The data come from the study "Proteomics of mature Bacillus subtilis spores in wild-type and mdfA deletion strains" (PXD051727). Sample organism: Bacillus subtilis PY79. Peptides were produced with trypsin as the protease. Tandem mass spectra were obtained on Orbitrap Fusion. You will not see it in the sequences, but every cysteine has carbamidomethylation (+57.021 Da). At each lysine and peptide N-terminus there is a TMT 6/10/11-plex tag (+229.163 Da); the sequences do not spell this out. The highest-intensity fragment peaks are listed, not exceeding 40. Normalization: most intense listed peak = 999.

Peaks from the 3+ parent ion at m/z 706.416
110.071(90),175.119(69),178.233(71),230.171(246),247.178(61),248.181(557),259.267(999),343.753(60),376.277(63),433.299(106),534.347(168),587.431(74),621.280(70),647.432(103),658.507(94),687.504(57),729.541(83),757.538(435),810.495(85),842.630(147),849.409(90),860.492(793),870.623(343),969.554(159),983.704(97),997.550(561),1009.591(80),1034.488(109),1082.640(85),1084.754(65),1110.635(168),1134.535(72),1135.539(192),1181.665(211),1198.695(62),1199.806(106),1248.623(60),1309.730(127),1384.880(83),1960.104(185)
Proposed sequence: KVALITGGAGGIGSAACR
Assignment confidence: probable
Other candidates: nothing close
Chemical formula: C85[13C]8H163N25[15N]2O26S | Monoisotopic mass: 2116.2192 Da | Backbone bonds with an ion: 8 of 17 | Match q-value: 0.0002 | Protein: Uncharacterized oxidoreductase YuxG (yuxG, P40747) | Observed mass: 2116.226 Da
What each peak is:
110.071(90) <none>,175.119(69) <y1>,178.233(71) <none>,230.171(246) <intact tag>,247.178(61) <none>,248.181(557) <none>,259.267(999) <none>,343.753(60) <b2^2>,376.277(63) <none>,433.299(106) <none>,534.347(168) <none>,587.431(74) <b1>,621.280(70) <y6>,647.432(103) <none>,658.507(94) <a2>,687.504(57) <none>,729.541(83) <a3>,757.538(435) <b3>,810.495(85) <none>,842.630(147) <a4>,849.409(90) <none>,860.492(793) <none>,870.623(343) <b4>,969.554(159) <none>,983.704(97) <b5>,997.550(561) <none>,1009.591(80) <none>,1034.488(109) <none>,1082.640(85) <none>,1084.754(65) <b6>,1110.635(168) <none>,1134.535(72) <y13>,1135.539(192) <none>,1181.665(211) <none>,1198.695(62) <none>,1199.806(106) <none>,1248.623(60) <none>,1309.730(127) <none>,1384.880(83) <none>,1960.104(185) <none>